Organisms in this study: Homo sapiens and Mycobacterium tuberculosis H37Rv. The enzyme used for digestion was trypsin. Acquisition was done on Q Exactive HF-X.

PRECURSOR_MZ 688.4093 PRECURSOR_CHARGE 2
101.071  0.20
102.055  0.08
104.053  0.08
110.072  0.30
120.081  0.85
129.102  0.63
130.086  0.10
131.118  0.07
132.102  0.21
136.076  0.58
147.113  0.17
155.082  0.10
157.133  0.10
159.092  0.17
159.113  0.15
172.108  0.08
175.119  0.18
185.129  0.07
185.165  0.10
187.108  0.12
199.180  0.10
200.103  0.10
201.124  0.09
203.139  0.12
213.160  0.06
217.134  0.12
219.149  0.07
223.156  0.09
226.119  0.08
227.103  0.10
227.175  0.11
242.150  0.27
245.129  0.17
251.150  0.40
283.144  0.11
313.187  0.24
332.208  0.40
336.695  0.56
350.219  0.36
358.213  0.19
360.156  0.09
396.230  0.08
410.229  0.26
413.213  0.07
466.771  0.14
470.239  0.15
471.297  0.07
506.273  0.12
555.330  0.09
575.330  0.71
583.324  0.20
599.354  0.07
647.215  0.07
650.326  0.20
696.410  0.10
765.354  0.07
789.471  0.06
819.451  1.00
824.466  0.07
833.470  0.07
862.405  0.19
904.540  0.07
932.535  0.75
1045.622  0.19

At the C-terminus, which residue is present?
Leucine or isoleucine (L/I)

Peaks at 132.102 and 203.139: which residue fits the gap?
Delta = 71.037; match: alanine (A) (residue mass 71.037).

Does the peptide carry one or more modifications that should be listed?
Modifications to report: none.

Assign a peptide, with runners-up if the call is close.
HLVPGAPFLLQAL
Posterior probability: 99%

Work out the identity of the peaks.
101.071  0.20 imm Q
102.055  0.08 n/a
104.053  0.08 n/a
110.072  0.30 imm H
120.081  0.85 imm F
129.102  0.63 n/a
130.086  0.10 n/a
131.118  0.07 n/a
132.102  0.21 y_1+
136.076  0.58 n/a
147.113  0.17 n/a
155.082  0.10 int PG
157.133  0.10 n/a
159.092  0.17 n/a
159.113  0.15 n/a
172.108  0.08 int QA-CO
175.119  0.18 n/a
185.129  0.07 y_2-H2O+
185.165  0.10 int LV-CO
187.108  0.12 n/a
199.180  0.10 int LL-CO
200.103  0.10 int QA
201.124  0.09 n/a
203.139  0.12 y_2+
213.160  0.06 int LV
217.134  0.12 int PF-CO
219.149  0.07 n/a
223.156  0.09 a_2+
226.119  0.08 int PGA
227.103  0.10 n/a
227.175  0.11 int LL
242.150  0.27 int LQ
245.129  0.17 int PF
251.150  0.40 b_2+
283.144  0.11 n/a
313.187  0.24 y_3-H2O+
332.208  0.40 b_3-H2O+
336.695  0.56 b_7++
350.219  0.36 b_3+
358.213  0.19 int PFL
360.156  0.09 n/a
396.230  0.08 n/a
410.229  0.26 b_8++
413.213  0.07 n/a
466.771  0.14 b_9++
470.239  0.15 int PGAPF
471.297  0.07 int PFLL
506.273  0.12 n/a
555.330  0.09 n/a
575.330  0.71 b_6+
583.324  0.20 int PGAPFL
599.354  0.07 int PFLLQ
647.215  0.07 n/a
650.326  0.20 n/a
696.410  0.10 n/a
765.354  0.07 n/a
789.471  0.06 n/a
819.451  1.00 b_8+
824.466  0.07 n/a
833.470  0.07 n/a
862.405  0.19 n/a
904.540  0.07 a_9+
932.535  0.75 b_9+
1045.622  0.19 b_10+

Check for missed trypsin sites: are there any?
Zero.

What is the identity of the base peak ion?
It is b_8+ at m/z 819.451: the first 8 residues (HLVPGAPF), charge 1+.

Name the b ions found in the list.
b2, b3, b6, b7, b8, b9 and b10.